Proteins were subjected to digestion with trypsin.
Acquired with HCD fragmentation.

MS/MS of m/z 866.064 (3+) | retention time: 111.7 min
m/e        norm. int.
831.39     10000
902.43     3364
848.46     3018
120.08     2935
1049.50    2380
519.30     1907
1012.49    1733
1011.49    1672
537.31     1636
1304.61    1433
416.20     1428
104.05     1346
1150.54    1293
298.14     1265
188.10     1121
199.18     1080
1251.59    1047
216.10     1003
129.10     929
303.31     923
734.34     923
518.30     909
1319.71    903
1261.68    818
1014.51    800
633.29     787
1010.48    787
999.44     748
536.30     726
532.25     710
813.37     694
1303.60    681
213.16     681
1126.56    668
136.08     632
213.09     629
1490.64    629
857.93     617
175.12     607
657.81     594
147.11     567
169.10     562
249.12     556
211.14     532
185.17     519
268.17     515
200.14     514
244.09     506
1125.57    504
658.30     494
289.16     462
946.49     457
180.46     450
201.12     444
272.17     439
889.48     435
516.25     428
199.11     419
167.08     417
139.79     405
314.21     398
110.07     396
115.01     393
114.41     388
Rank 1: NTPAESISDLEGMTTFAPTTGGENR
How sure: 90%
Modified residues: none
Theoretical neutral mass: 2595.1759 Da
Share of listed intensity explained: 51%
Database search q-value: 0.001
Order not shown by the fragments: N1-T2, P3-M13, G21-E23
What each peak is: 831.39 [y8], 902.43 [y9], 120.08 [immonium F], 1049.50 [y10], 416.20 [y8++], 104.05 [immonium M], 1150.54 [y11], 298.14 [int PAE], 188.10 [a2], 1251.59 [y12], 216.10 [b2], 734.34 [y7], 633.29 [y6], 1010.48 [b10-H2O], 532.25 [y5], 175.12 [y1], 169.10 [int PA], 249.12 [int TF], 244.09 [int EN], 289.16 [y2], 201.12 [int SI], 516.25 [y10-H2O++], 199.11 [int TP]